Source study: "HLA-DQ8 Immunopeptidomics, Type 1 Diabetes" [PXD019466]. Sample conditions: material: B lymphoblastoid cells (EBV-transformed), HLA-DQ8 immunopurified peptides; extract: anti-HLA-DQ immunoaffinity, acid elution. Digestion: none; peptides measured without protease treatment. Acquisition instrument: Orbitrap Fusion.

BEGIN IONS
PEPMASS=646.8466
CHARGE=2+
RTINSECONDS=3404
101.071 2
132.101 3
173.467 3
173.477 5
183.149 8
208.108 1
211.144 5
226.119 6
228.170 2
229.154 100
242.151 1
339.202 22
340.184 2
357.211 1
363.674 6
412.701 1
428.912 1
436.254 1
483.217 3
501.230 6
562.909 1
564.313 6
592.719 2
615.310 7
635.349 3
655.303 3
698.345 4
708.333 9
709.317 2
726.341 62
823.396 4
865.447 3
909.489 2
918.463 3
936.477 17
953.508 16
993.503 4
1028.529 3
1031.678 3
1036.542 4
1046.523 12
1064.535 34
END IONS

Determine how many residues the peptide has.
It has 13 residues.

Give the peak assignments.
229.154 -> y2 | 726.341 -> b8 | 1064.535 -> b11 | 339.202 -> y3-H2O | 936.477 -> b10 | 1046.523 -> b11-H2O | 708.333 -> b8-H2O | 226.119 -> internal PQ | 564.313 -> internal PQPLQ | 501.230 -> b6 | 211.144 -> y2-H2O | 1036.542 -> a11 | 698.345 -> a8 | 823.396 -> b9 | 918.463 -> b10-H2O | 483.217 -> b6-H2O | 132.101 -> y1 | 101.071 -> immonium Q | 709.317 -> b8-NH3 | 340.184 -> y3-NH3 | 357.211 -> y3 | 436.254 -> internal PQPL | 242.151 -> a3

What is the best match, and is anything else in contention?
1. APTGSSPQPLQPL [98%]

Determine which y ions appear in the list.
y1, y2 and y3.

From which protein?
Interleukin-2 receptor subunit beta (IL2RB, P14784), residues 399 to 411.

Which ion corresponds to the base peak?
That peak, m/z 229.154, is y2: the last 2 residues (PL), charge 1+.

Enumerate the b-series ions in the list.
b6, b8, b9, b10 and b11.